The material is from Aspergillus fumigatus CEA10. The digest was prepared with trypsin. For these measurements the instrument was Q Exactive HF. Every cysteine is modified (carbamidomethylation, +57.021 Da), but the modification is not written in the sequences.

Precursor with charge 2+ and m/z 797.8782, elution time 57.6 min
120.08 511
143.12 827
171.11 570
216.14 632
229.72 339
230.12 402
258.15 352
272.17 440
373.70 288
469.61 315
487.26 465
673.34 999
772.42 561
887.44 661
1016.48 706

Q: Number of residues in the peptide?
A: 14 amino acid residues.

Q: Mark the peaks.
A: 120.08 Imm-F; 143.12 a2; 171.11 b2; 258.15 b3; 272.17 y2; 487.26 y4; 673.34 y5; 772.42 y6; 887.44 y7; 1016.48 y8

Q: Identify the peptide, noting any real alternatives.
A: AVSSSFEDVWSQPR
Confidence: near certain, 99%

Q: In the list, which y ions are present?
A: y2, y4, y5, y6, y7 and y8.

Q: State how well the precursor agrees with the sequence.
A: The m/z calculates to 797.8784, so the error is -0.3 ppm.

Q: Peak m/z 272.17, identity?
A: m/z 272.17 = y2; the last 2 residues (PR), charge 1+.

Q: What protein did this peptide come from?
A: Catalase B (catB, Q92405), residues 470 to 483.